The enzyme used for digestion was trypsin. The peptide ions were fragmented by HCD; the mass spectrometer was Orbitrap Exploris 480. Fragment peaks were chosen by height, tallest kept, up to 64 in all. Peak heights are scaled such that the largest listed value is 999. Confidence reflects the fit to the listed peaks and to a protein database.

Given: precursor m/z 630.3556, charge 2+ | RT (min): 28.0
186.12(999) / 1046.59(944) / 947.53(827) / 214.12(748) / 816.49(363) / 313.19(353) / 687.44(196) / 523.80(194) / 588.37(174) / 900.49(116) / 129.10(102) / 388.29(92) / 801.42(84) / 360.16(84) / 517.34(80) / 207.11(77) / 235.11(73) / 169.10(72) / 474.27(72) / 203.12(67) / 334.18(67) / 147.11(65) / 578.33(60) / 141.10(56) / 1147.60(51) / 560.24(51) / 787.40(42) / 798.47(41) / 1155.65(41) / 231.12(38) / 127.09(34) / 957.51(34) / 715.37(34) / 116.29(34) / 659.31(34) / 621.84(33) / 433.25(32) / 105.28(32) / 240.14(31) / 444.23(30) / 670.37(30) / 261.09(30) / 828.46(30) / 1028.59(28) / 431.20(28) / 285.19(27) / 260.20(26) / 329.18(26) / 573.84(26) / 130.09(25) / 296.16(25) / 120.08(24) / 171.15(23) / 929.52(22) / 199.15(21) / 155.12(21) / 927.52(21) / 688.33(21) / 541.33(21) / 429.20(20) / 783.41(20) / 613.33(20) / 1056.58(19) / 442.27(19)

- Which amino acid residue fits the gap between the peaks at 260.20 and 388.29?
  Delta = 128.09; match: lysine (K) (residue mass 128.09).

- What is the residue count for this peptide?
  It has 11 residues.

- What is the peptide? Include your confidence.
  NVVMEVAEKIK
Reliability: 99%

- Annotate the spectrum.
  129.10 y1-H2O, 130.09 y1-NH3, 147.11 y1, 171.15 int(VV-CO), 186.12 a2, 199.15 int(VV), 203.12 int(VM-CO), 214.12 b2, 231.12 int(VM), 260.20 y2, 261.09 int(ME), 285.19 a3, 296.16 b3-NH3, 313.19 b3, 329.18 int(AEK), 360.16 int(VME), 388.29 y3, 429.20 int(EVAE), 431.20 int(MEVA), 442.27 int(AEKI), 444.23 b4, 474.27 y8^2, 517.34 y4, 523.80 y9^2, 588.37 y5, 621.84 p-NH3^2, 687.44 y6, 798.47 y7-H2O, 816.49 y7, 929.52 y8-H2O, 947.53 y8, 1028.59 y9-H2O, 1046.59 y9

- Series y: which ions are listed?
  y1, y2, y3, y4, y5, y6, y7, y8 and y9.